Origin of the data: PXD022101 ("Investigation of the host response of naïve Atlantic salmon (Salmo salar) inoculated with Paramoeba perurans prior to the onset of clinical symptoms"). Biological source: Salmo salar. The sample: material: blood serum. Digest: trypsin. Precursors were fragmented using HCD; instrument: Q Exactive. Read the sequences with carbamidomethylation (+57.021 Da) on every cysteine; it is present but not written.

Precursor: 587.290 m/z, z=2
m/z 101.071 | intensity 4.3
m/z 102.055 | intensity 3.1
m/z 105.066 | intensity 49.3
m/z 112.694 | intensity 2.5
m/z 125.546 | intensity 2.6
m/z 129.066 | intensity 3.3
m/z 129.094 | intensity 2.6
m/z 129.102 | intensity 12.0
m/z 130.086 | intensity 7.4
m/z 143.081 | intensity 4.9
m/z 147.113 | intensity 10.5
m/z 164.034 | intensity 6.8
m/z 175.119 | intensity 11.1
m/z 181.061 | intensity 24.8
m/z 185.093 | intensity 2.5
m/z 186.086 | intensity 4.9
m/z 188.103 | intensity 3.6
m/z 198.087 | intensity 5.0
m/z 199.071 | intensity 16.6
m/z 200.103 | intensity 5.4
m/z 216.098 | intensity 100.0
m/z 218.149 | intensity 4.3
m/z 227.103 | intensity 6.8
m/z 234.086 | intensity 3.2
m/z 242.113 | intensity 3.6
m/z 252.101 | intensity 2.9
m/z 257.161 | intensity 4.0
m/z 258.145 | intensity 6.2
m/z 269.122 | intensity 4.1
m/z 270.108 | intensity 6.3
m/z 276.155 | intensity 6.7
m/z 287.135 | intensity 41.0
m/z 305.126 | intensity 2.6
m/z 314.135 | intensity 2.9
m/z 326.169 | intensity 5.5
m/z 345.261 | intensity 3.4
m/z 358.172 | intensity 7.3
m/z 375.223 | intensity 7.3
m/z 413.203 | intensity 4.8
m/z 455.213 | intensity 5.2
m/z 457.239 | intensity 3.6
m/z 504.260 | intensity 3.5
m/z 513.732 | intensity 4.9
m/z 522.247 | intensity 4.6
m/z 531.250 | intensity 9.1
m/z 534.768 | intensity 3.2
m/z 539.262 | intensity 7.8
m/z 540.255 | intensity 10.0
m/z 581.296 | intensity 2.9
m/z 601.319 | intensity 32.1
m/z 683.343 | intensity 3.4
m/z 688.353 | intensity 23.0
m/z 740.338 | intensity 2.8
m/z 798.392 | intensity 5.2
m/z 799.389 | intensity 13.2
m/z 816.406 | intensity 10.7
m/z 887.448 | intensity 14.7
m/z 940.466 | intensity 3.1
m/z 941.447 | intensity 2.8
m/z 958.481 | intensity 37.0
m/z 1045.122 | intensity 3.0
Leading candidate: SQAAQSPEVEK [very strong]
Modifications: none; Share of listed intensity explained: 70%; Order not fixed by the main ion series: S1-Q2
Assignments:
  101.071 imm Q
  102.055 imm E
  129.102 y1-H2O
  130.086 y1-NH3
  143.081 int(AA)
  147.113 y1
  185.093 int(SP)
  188.103 a2
  198.087 b2-H2O
  199.071 b2-NH3
  200.103 int(QA)
  216.098 b2
  227.103 int(PE)
  258.145 y2-H2O
  269.122 b3-H2O
  270.108 b3-NH3
  276.155 y2
  287.135 b3
  314.135 int(SPE)
  326.169 int(PEV)
  358.172 b4
  375.223 y3
  413.203 int(SPEV)
  455.213 int(PEVE)
  504.260 y4
  534.768 y10-H2O 2+
  601.319 y5
  688.353 y6
  798.392 y7-H2O
  799.389 y7-NH3
  816.406 y7
  887.448 y8
  940.466 y9-H2O
  941.447 y9-NH3
  958.481 y9